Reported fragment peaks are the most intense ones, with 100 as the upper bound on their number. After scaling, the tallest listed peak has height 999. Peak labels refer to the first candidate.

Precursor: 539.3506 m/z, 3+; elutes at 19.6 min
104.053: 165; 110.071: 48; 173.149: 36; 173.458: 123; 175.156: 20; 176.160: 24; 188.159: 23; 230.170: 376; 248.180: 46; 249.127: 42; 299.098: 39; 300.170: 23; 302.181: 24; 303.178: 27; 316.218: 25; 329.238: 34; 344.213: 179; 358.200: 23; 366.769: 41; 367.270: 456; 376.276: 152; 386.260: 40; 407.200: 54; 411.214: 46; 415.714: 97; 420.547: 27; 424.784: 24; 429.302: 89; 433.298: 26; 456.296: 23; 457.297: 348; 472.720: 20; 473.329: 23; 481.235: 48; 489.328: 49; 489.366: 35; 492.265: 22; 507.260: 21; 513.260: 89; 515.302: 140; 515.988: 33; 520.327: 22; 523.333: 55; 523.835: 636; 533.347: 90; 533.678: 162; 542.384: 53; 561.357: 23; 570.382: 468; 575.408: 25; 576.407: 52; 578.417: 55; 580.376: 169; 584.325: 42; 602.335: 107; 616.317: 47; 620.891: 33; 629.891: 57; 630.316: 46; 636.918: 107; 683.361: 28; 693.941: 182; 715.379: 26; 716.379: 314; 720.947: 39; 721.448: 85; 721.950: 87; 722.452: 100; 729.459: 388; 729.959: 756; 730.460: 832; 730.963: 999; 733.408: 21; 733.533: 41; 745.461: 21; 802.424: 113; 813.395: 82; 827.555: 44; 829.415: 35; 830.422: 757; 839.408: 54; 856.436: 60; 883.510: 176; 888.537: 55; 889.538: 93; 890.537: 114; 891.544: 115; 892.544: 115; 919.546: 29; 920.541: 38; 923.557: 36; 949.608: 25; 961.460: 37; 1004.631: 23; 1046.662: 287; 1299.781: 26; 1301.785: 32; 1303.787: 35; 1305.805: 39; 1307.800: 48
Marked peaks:
- y1 +K[TMT6plex], 376.276
- y2 +K[TMT6plex], 733.533
- y2 2+, 367.270
- y3 2+ +D, 424.784
- y4 +T, 949.608
- y5 +P, 1046.662
- y5 2+, 523.835
- y6 2+ +I, 580.376
- y7 2+ +L, 636.918
- b1 +[TMT6plex]-N, 344.213
- b2 +L, 457.297
- b3 +I, 570.382
- b6 +PTD, 883.510
- b7 2+ +K[TMT6plex], 620.891
- a1, 316.218
- a2, 429.302
- a3, 542.384
- parent-H2O 3+, 533.347
- parent-NH3 3+, 533.678
- whole tag, 230.170
Top candidate: [TMT6plex]-NLIPTDK[TMT6plex]K[TMT6plex]
Confidence: very high
Modified residues: a TMT 6/10/11-plex tag on the N-terminus, a TMT 6/10/11-plex tag on K7 and a TMT 6/10/11-plex tag on K8 | Elemental formula: C65[13C]12H133N14[15N]3O19 | Calculated monoisotopic mass: 1615.0277 Da | Precursor error: +1.4 ppm | Share of listed intensity explained: 33% | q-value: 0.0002 | Taxon: Homo sapiens | Measured neutral mass: 1615.030 Da | Residues the ladder does not order: none

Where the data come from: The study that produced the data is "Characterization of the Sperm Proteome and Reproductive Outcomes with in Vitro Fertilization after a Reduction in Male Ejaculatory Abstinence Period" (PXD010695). The sample was taken from Homo sapiens. The sample: material: sperm from semen; clinical group: normal. The sample was digested using trypsin. Fragmentation was carried out by HCD, with Orbitrap Fusion as the instrument.